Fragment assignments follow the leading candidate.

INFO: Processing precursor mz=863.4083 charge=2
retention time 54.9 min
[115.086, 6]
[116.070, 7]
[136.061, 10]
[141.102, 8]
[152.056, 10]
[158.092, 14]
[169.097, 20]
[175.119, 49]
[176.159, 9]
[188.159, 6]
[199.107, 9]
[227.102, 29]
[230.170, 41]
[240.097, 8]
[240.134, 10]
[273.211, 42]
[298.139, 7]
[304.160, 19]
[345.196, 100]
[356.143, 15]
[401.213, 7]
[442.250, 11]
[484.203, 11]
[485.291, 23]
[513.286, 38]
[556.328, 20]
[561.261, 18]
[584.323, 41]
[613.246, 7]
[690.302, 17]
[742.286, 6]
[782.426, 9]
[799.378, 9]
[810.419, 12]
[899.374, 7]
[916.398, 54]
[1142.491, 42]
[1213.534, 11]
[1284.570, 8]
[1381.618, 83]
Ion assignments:
- internal PA-CO, 141.102
- y1-NH3, 158.092
- internal PA, 169.097
- y1, 175.119
- internal PE-CO, 199.107
- internal PE, 227.102
- tag ion, 230.170
- internal PAA, 240.134
- internal APE, 298.139
- y2, 304.160
- b1, 345.196
- internal EPE, 356.143
- b2, 442.250
- internal PEEQ, 484.203
- a3, 485.291
- b3, 513.286
- a4, 556.328
- y4, 561.261
- b4, 584.323
- internal PEEQE, 613.246
- y5, 690.302
- internal PEEQEE, 742.286
- a6, 782.426
- b6, 810.419
- y7-NH3, 899.374
- y7, 916.398
- y9, 1142.491
- y10, 1213.534
- y11, 1284.570
- y12, 1381.618
Suggested sequence: [TMT6plex]-DPAAPEPEEQEER
Certainty: 0.99
Other candidates: n/a
Modifications: a TMT 6/10/11-plex tag on the N-terminus; Formula: C69[13C]4H113N18[15N]O29; Calculated monoisotopic mass: 1724.8056 Da; Mass error: -2.1 ppm; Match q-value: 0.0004; Organism: Homo sapiens; Measured neutral mass: 1724.802 Da; Residues whose order the peaks leave open: P5-E6, P7-E8, Q10-E11

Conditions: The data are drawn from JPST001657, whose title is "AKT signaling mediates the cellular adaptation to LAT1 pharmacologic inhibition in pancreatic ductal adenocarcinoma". The material is from Homo sapiens. Sample conditions: strain: MIA PaCa-2; material: cells. Proteolysis: trypsin. Acquisition instrument: Q Exactive.